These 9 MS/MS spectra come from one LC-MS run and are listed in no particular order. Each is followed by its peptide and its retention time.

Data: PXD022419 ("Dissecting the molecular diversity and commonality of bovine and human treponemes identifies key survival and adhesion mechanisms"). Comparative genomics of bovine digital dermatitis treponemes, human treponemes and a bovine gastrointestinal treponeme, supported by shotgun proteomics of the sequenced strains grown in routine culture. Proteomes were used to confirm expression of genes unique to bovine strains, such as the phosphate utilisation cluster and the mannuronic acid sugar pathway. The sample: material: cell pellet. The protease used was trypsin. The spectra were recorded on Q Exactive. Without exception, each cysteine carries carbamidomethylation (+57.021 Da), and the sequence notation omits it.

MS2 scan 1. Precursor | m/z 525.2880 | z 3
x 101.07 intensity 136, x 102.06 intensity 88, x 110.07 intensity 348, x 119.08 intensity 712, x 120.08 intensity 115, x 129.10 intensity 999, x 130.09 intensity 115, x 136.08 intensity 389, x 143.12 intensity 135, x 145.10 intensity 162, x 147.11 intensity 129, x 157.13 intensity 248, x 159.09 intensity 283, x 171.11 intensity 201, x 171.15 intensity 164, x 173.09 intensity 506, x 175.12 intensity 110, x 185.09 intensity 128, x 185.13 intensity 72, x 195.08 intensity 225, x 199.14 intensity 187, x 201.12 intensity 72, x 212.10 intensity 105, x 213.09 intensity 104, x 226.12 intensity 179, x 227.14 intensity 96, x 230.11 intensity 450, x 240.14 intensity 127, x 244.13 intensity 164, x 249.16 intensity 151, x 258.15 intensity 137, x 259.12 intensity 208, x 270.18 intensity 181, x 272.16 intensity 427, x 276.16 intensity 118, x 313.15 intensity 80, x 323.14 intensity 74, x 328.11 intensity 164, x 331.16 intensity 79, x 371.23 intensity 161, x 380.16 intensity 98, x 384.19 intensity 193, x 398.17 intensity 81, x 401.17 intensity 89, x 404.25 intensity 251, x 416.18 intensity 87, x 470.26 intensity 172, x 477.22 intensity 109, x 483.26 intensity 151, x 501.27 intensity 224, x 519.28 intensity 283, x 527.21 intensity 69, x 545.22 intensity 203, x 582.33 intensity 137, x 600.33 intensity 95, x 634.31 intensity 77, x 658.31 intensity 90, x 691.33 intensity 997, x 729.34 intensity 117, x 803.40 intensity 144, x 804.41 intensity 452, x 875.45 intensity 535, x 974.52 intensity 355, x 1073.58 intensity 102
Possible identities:
- TQTAVVVAIGDDKEK (very strong)
Peak identities: 129.10 (y1-H2O) | 691.33 (y6) | 875.45 (y8) | 804.41 (y7) | 230.11 (b2) | 272.16 (int. TAV) | 974.52 (y9) | 519.28 (y4) | 404.25 (y3) | 501.27 (b5) | 384.19 (b4-H2O) | 270.18 (int. AVV) | 371.23 (int. TAVV) | 483.26 (b5-H2O) | 582.33 (b6-H2O) | 258.15 (y2-H2O) | 101.07 (imm(Q)) | 147.11 (y1) | 276.16 (y2) | 130.09 (y1-NH3) | 212.10 (b2-H2O) | 213.09 (b2-NH3) | 401.17 (int. IGDD) | 102.06 (imm(E)) | 416.18 (int. GDDK) | 313.15 (b3-H2O) | 331.16 (b3) | 634.31 (y5)
RT: 32.4 min

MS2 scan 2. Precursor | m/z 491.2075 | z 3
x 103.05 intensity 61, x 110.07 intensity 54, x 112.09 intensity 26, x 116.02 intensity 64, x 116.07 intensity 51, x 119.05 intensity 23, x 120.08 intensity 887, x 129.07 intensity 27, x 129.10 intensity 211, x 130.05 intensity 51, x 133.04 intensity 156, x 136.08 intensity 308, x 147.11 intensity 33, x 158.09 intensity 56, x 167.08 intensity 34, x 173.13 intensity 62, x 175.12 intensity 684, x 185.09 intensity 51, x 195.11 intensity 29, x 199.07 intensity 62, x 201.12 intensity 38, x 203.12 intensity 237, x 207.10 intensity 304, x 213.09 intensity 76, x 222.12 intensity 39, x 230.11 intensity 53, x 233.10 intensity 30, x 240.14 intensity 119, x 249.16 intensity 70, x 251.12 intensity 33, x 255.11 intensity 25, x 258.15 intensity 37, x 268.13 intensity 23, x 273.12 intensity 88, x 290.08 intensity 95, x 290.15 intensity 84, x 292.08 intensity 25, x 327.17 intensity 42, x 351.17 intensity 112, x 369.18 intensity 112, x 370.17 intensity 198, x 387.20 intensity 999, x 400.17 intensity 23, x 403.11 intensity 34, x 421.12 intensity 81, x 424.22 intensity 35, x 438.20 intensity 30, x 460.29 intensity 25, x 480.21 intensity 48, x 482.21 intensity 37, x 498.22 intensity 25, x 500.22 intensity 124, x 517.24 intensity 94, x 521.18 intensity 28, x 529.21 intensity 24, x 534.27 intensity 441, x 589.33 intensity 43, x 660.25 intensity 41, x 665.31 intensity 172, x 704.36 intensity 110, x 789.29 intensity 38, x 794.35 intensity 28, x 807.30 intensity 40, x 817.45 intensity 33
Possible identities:
- EKEMCEMFPDR (very strong)
Peak identities: 387.20 (y3) | 120.08 (imm(F)) | 175.12 (y1) | 534.27 (y4) | 370.17 (y3-NH3) | 665.31 (y5) | 133.04 (imm(C(cam))) | 500.22 (b4-H2O) | 240.14 (b2-H2O) | 369.18 (b3-H2O) | 290.08 (int. CE) | 517.24 (y4-NH3) | 273.12 (y2-NH3) | 290.15 (y2) | 421.12 (int. EMC) | 213.09 (int. PD) | 158.09 (y1-NH3) | 185.09 (b3-H2O++) | 660.25 (b5-H2O) | 807.30 (b6) | 789.29 (b6-H2O) | 258.15 (b2) | 403.11 (int. EMC-H2O) | 794.35 (y6) | 112.09 (imm(R-NH3)) | 292.08 (int. MC)
Probable co-eluting peptide: YLDEALTR/2 at m/z 490.76, with 460.29 (y4) | 589.33 (y5) | 704.36 (y6) | 817.45 (y7)
RT: 36.7 min

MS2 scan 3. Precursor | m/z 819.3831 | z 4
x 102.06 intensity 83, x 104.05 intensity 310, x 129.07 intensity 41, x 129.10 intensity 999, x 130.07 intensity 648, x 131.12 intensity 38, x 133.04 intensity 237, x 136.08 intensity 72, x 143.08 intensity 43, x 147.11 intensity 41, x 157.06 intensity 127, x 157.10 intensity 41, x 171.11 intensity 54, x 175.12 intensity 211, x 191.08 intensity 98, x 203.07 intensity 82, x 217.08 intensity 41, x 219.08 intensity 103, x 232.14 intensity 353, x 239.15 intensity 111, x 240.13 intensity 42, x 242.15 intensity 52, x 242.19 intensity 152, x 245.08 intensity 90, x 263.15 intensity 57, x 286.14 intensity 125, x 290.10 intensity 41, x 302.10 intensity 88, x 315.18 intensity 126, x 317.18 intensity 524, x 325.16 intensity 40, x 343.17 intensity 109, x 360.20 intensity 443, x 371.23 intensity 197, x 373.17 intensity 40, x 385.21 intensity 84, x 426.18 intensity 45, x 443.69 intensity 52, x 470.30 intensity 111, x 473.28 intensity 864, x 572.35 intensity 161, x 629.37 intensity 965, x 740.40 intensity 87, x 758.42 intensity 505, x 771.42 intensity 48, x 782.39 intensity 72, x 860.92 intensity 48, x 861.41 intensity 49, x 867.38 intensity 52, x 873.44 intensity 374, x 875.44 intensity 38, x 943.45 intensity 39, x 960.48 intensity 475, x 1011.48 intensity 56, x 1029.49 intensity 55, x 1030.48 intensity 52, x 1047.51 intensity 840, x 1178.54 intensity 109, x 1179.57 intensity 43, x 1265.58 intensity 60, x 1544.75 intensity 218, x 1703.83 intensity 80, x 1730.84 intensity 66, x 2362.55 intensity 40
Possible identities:
- LKEVSVDKFENEGSWTCSMSSDEGVIQGR (very strong)
Peak identities: 129.10 (int. GV-CO) | 629.37 (y6) | 473.28 (y4) | 1047.51 (y10) | 758.42 (y7) | 960.48 (y9) | 360.20 (y3) | 873.44 (y8) | 232.14 (y2) | 104.05 (imm(M)) | 133.04 (imm(C(cam))) | 1544.75 (b14-H2O) | 175.12 (y1) | 371.23 (b3) | 572.35 (y5) | 242.19 (b2) | 286.14 (int. EGV) | 470.30 (b4) | 1178.54 (y11) | 343.17 (y3-NH3) | 219.08 (int. SM) | 191.08 (int. SM-CO) | 245.08 (int. DE) | 302.10 (int. DEG) | 740.40 (y7-H2O) | 102.06 (imm(E)) | 203.07 (int. SD) | 1730.84 (b15-H2O) | 1265.58 (y12) | 1029.49 (y10-H2O) | 1030.48 (y10-NH3) | 242.15 (int. IQ) | 771.42 (b7) | 217.08 (int. DE-CO) | 290.10 (int. SSD) | 157.10 (int. GV) | 943.45 (y9-NH3)
RT: 51.5 min

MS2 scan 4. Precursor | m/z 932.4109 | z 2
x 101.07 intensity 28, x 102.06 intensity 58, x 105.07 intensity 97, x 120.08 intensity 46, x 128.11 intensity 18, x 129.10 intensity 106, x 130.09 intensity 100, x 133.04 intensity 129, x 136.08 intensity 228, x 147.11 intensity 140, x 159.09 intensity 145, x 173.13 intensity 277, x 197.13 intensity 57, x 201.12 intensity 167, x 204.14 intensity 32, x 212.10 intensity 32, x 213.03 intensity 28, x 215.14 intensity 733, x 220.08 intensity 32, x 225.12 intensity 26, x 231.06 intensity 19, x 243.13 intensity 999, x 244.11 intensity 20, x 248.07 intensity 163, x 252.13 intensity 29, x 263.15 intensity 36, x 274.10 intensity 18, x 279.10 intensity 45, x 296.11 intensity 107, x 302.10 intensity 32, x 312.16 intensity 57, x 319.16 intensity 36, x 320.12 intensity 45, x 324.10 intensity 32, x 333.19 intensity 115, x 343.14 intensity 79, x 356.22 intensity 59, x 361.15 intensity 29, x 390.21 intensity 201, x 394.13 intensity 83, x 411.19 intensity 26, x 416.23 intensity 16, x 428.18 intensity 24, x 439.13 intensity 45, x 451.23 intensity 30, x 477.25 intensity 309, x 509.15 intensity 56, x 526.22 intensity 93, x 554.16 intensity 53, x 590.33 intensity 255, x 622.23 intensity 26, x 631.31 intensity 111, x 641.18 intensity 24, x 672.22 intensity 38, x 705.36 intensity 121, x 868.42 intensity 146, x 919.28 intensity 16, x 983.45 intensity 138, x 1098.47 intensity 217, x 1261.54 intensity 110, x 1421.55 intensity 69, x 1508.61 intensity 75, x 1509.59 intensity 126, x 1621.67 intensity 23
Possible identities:
- IEISCYDDYDLSGWK (very strong)
Peak identities: 243.13 (b2) | 215.14 (a2) | 477.25 (y4) | 173.13 (int. IS-CO) | 590.33 (y5) | 136.08 (imm(Y)) | 1098.47 (y9) | 390.21 (y3) | 201.12 (int. IS) | 248.07 (int. SC) | 868.42 (y7) | 159.09 (imm(W)) | 147.11 (y1) | 983.45 (y8) | 133.04 (imm(C(cam))) | 705.36 (y6) | 333.19 (y2) | 1261.54 (y10) | 296.11 (int. CY-CO) | 129.10 (y1-H2O) | 130.09 (y1-NH3) | 394.13 (int. YDD) | 343.14 (int. ISC-H2O) | 1508.61 (y12) | 356.22 (b3) | 102.06 (imm(E)) | 509.15 (int. DDYD) | 554.16 (int. CYDD) | 439.13 (int. CYD) | 220.08 (int. SC-CO) | 324.10 (int. CY) | 361.15 (int. ISC) | 225.12 (b2-H2O) | 244.11 (int. GW) | 231.06 (int. DD)
RT: 62.3 min

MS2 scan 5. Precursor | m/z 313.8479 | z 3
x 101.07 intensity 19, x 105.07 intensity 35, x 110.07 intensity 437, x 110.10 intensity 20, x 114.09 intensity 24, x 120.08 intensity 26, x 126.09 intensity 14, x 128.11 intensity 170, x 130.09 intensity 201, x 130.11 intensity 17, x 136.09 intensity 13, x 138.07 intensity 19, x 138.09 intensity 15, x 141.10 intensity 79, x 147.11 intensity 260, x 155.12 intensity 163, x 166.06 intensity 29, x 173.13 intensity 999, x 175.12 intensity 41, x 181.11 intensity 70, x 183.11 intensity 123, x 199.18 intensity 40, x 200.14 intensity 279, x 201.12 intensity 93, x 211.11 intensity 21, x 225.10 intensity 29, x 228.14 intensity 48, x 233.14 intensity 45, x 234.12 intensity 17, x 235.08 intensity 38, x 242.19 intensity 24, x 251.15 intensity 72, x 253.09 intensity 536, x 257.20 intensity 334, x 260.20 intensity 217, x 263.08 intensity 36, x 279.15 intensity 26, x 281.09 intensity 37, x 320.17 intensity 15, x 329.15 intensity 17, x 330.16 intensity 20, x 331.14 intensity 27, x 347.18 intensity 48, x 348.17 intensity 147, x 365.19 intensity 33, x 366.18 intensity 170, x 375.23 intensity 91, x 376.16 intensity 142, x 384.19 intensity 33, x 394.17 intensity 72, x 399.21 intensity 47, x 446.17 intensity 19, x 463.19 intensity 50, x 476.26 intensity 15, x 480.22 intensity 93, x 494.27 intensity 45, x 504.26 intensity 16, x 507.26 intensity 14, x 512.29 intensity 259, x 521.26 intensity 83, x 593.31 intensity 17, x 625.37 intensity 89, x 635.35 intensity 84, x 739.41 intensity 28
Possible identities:
- SINIHDLK (very strong)
Peak identities: 173.13 (a2) | 253.09 (int. HD) | 110.07 (imm(H)) | 200.14 (int. IN-CO) | 147.11 (y1) | 512.29 (y4) | 260.20 (y2) | 130.09 (y1-NH3) | 366.18 (int. IHD) | 183.11 (b2-H2O) | 201.12 (b2) | 480.22 (int. NIHD) | 375.23 (y3) | 625.37 (y5) | 251.15 (int. IH) | 228.14 (int. IN) | 494.27 (y4-H2O) | 365.19 (int. NIH) | 225.10 (int. HD-CO) | 739.41 (y6) | 242.19 (y2-H2O)
RT: 28.7 min

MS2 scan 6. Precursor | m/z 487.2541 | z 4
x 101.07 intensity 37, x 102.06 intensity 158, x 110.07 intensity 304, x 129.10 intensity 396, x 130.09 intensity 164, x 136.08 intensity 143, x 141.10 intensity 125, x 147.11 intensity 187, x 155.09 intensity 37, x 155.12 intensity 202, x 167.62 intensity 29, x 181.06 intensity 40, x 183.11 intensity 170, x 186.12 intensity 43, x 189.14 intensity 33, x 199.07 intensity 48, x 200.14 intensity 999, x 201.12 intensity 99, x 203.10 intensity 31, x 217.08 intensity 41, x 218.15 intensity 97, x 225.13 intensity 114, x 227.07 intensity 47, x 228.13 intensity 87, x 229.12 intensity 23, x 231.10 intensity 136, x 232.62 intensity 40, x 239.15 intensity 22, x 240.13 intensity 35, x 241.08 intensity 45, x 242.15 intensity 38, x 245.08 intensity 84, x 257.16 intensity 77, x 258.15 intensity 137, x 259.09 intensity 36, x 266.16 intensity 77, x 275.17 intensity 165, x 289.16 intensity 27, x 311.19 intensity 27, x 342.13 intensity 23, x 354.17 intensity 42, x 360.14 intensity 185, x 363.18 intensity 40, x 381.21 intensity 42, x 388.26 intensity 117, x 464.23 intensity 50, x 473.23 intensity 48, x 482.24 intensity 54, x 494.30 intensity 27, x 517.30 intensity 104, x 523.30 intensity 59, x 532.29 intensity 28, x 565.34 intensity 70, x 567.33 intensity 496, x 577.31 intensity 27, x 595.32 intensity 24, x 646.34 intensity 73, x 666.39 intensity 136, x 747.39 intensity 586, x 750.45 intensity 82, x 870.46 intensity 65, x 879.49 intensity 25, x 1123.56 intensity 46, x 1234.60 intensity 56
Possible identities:
- HKDTIVEDEEGKALYAK (very strong)
Peak identities: 200.14 (y2-H2O) | 567.33 (a5) | 129.10 (y1-H2O) | 110.07 (imm(H)) | 147.11 (y1) | 130.09 (y1-NH3) | 102.06 (imm(E)) | 136.08 (imm(Y)) | 201.12 (y2-NH3) | 218.15 (y2) | 750.45 (y7) | 257.16 (int. GKA) | 266.16 (b2) | 565.34 (y5) | 1234.60 (y11-H2O) | 482.24 (b4) | 464.23 (b4-H2O) | 1123.56 (y10) | 381.21 (y3) | 232.62 (b4-H2O++) | 363.18 (b3-H2O) | 577.31 (b5-H2O) | 289.16 (b5-H2O++) | 494.30 (y4) | 879.49 (y8) | 595.32 (b5)
RT: 29.8 min

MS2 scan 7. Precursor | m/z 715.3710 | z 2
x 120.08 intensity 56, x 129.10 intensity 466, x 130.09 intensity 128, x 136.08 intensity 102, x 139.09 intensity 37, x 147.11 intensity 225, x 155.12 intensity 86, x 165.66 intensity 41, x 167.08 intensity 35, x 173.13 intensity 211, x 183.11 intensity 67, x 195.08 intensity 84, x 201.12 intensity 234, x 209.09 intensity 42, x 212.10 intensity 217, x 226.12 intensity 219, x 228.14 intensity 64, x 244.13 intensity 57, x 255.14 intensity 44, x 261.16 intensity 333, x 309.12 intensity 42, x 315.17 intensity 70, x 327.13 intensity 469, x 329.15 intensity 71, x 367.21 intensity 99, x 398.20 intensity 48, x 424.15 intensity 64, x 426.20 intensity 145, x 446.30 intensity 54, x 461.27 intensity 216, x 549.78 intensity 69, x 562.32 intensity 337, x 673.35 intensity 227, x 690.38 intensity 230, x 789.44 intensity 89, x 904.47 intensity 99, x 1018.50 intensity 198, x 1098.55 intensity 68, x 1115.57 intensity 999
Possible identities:
- LSNPNDVQTSLNK (very strong)
Peak identities: 1115.57 (y10) | 327.13 (int. PND) | 129.10 (y1-H2O) | 562.32 (y5) | 261.16 (y2) | 201.12 (b2) | 690.38 (y6) | 673.35 (y6-NH3) | 147.11 (y1) | 212.10 (int. NP) | 461.27 (y4) | 173.13 (a2) | 1018.50 (y9) | 426.20 (int. PNDV) | 130.09 (y1-NH3) | 904.47 (y8) | 789.44 (y7) | 329.15 (int. NDV) | 315.17 (b3) | 549.78 (y10-NH3++) | 1098.55 (y10-NH3) | 183.11 (b2-H2O) | 228.14 (int. VQ) | 244.13 (y2-NH3)
RT: 30.9 min

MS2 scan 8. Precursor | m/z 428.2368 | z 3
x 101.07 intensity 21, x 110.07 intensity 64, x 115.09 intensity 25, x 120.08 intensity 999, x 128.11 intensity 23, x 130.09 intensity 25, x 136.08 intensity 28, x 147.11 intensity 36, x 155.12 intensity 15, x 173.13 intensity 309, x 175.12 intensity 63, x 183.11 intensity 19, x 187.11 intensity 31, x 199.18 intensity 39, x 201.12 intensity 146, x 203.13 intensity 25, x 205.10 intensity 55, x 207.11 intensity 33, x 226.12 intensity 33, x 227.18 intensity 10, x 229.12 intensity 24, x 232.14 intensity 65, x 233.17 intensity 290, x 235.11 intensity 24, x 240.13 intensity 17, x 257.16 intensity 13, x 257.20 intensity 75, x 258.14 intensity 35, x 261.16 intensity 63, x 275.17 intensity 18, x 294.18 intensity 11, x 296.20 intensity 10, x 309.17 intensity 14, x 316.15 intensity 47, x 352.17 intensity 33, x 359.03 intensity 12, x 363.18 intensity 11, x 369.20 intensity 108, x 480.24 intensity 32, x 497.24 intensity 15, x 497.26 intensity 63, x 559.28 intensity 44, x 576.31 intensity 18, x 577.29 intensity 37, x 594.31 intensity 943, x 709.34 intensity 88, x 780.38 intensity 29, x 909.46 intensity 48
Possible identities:
- FLLSLDPQHGR (very strong)
Peak identities: 120.08 (imm(F)) | 594.31 (y5) | 173.13 (int. LS-CO) | 233.17 (a2) | 201.12 (int. LS) | 369.20 (y3) | 709.34 (y6) | 232.14 (y2) | 110.07 (imm(H)) | 175.12 (y1) | 261.16 (b2) | 497.26 (y4) | 909.46 (y8) | 316.15 (int. SLD) | 199.18 (int. LL-CO) | 577.29 (y5-NH3) | 352.17 (y3-NH3) | 226.12 (int. PQ) | 480.24 (y4-NH3) | 229.12 (int. LD) | 101.07 (imm(Q)) | 183.11 (int. LS-H2O) | 363.18 (int. PQH) | 227.18 (int. LL)
RT: 47.4 min

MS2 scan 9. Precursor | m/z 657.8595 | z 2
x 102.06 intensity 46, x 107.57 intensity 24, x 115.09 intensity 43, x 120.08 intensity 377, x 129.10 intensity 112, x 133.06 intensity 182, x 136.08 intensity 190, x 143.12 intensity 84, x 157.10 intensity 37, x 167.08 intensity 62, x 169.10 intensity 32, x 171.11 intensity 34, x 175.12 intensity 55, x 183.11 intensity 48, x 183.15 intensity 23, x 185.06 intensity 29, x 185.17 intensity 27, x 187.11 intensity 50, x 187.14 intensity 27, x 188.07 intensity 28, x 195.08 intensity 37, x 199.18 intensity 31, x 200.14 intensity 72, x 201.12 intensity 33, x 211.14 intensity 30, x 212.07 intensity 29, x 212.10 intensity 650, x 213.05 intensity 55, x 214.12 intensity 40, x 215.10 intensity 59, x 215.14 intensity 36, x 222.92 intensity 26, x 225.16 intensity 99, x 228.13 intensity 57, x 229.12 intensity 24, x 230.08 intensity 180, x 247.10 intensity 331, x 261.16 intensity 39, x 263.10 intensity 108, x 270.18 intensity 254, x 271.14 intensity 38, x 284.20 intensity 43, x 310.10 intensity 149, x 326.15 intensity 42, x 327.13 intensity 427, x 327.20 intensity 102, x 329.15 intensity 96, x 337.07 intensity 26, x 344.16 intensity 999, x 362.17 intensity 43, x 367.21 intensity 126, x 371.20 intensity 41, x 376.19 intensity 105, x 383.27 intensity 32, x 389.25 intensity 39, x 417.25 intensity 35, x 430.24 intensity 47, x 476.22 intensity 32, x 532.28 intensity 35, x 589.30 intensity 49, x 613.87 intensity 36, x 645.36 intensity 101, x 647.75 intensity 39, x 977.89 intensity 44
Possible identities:
- VGIIFDVNLPNN (very strong)
Peak identities: 344.16 (y3) | 212.10 (int. PN) | 327.13 (y3-NH3) | 120.08 (imm(F)) | 247.10 (y2) | 270.18 (b3) | 133.06 (y1) | 230.08 (y2-NH3) | 129.10 (a2) | 263.10 (int. FD) | 376.19 (int. IFD) | 327.20 (int. VNL) | 645.36 (b6) | 329.15 (int. DVN) | 143.12 (int. GI-CO) | 200.14 (int. NL-CO) | 215.10 (int. DV) | 228.13 (int. NL) | 187.11 (int. DV-CO) | 284.20 (int. GII) | 362.17 (int. FDV) | 326.15 (y3-H2O) | 214.12 (int. VN) | 261.16 (int. IF) | 157.10 (b2) | 171.11 (int. GI) | 476.22 (int. FDVN) | 383.27 (b4) | 211.14 (int. LP) | 183.15 (int. LP-CO)
RT: 74.8 min